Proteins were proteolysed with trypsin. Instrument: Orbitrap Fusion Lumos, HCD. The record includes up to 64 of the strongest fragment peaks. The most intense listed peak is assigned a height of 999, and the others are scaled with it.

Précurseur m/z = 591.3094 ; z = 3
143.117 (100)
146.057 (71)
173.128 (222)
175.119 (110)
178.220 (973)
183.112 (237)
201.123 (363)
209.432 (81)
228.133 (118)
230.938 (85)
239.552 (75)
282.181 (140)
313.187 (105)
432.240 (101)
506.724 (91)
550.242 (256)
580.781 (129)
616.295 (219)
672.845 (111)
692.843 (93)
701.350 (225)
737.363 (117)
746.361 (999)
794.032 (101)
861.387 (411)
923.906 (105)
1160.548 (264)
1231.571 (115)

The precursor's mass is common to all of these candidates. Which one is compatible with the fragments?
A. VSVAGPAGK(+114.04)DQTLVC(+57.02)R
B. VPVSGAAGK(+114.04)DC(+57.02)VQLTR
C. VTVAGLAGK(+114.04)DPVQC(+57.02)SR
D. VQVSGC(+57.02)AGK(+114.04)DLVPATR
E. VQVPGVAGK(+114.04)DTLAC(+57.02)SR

It is C, VTVAGLAGK(+114.04)DPVQC(+57.02)SR.

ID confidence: 0.99
Fragment assignments: 175.119 y1, 550.242 y4, 746.361 y6, 861.387 y7, 1160.548 y9, 580.781 y9++, 1231.571 y10, 616.295 y10++, 672.845 y11++, 701.350 y12++, 201.123 b2, 692.843 y12-NH3++, 183.112 b2-H2O, 282.181 b3-H2O, 173.128 a2, 228.133 int. VQ, 313.187 int. AGLA